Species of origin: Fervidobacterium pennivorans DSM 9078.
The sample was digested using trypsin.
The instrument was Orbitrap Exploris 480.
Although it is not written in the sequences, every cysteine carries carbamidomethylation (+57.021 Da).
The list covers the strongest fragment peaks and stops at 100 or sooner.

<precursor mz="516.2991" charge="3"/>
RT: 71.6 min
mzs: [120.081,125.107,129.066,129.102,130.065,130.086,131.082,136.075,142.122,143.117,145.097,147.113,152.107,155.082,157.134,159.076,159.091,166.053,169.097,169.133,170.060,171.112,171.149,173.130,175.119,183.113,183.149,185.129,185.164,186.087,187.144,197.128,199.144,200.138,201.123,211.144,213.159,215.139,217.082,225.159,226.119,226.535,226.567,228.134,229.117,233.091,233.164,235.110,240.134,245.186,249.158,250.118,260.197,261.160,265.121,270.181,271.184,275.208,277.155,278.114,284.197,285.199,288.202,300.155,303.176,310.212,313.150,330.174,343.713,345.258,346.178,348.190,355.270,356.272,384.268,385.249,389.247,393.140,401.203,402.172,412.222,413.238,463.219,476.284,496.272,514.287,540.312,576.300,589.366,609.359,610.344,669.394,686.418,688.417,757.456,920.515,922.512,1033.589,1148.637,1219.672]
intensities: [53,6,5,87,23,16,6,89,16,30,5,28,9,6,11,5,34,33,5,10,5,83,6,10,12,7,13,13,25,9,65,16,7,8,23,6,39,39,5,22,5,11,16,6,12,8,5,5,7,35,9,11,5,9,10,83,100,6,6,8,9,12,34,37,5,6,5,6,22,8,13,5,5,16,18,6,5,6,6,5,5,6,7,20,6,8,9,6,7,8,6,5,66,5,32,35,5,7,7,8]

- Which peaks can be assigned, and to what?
  147.113 y1
275.208 y2
389.247 y3
476.284 y4
589.366 y5
686.418 y6
343.713 y6^2
757.456 y7
920.515 y8
1148.637 y10
1219.672 y11
215.139 b2
514.287 b5
129.102 y1-18
130.086 y1-17
669.394 y6-17
197.128 b2-18
310.212 b3-18
496.272 b5-18
609.359 b6-18
187.144 a2
300.155 int(LAD)
348.190 int(IYA)
401.203 int(TLAD)
412.222 int(PISN)
413.238 int(LADI)
463.219 int(ADIY)
540.312 int(PISNK)
136.075 imm. Y

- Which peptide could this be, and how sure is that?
    LTLADIYAPISNKK (99%)

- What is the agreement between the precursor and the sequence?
  The calculated m/z is 516.2995, so the error is -0.8 ppm.

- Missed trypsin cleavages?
  No cut occurred after K13, so the count is 1.

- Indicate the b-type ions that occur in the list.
  b2 and b5.